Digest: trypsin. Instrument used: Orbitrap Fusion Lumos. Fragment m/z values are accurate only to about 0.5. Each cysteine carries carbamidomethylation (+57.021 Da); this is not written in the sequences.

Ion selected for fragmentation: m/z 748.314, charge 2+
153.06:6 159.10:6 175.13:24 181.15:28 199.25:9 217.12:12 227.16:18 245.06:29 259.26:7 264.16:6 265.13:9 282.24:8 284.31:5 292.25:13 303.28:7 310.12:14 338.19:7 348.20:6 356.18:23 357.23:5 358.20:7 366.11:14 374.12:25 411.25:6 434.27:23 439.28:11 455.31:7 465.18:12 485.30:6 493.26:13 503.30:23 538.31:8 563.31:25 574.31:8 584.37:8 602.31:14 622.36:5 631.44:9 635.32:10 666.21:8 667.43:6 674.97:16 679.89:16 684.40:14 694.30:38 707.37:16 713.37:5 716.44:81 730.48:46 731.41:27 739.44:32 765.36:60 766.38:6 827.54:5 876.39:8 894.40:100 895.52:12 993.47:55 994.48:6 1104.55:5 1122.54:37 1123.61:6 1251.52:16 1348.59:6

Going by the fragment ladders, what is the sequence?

The precursor at m/z 748.314 with charge 2+ has a neutral mass of 1494.613 Da.

y ions, from the C-terminus, starting at water plus a proton (19.018):
y1 175.13: +156.11 = R
y2 303.28: +128.15 = K/Q
y3 434.27: +130.99 = M
y4 563.31: +129.04 = E
y5 694.30: +130.99 = M
y6 765.36: +71.06 = A
y7 894.40: +129.04 = E
y8 993.47: +99.07 = V
y9 1122.54: +129.07 = E
y10 1251.52: +128.98 = E
y11 1348.59: +97.07 = P
Mass difference, last y ion to MH+: 147.03 = maybe F, or M(+15.99)

b ladder from the N-terminus, baseline proton = 1.007:
b2 245.06: +244.05 = possibly D + E, or F + P, or L/I + M, or M(+15.99) + P (order not shown)
b3 374.12: +129.06 = E
b4 503.30: +129.18 = E
b5 602.31: +99.01 = V

These steps get as far as [147.03]PEEVEAMEM(K/Q)R, leaving the gaps open.

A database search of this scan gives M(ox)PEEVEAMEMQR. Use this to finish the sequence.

M(ox) accounts for the 147.03 gap (calc. 147.035).
Total: 1494.615 Da calculated, 1494.613 Da from the precursor.

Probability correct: 0.99
Fragment matches: 894.40 -> y7; 765.36 -> y6; 993.47 -> y8; 694.30 -> y5; 1122.54 -> y9; 739.44 -> parent-H2O++; 245.06 -> b2; 374.12 -> b3; 563.31 -> y4; 175.13 -> y1; 434.27 -> y3; 356.18 -> b3-H2O; 503.30 -> b4; 227.16 -> b2-H2O; 674.97 -> y11++; 1251.52 -> y10; 602.31 -> b5; 895.52 -> y7 isotope; 217.12 -> a2; 876.39 -> y7-H2O; 574.31 -> a5; 584.37 -> b5-H2O; 303.28 -> y2; 766.38 -> y6 isotope; 994.48 -> y8 isotope; 1123.61 -> y9 isotope; 1348.59 -> y11; 485.30 -> b4-H2O; 713.37 -> b6-H2O; 1104.55 -> y9-H2O; 357.23 -> b3-H2O isotope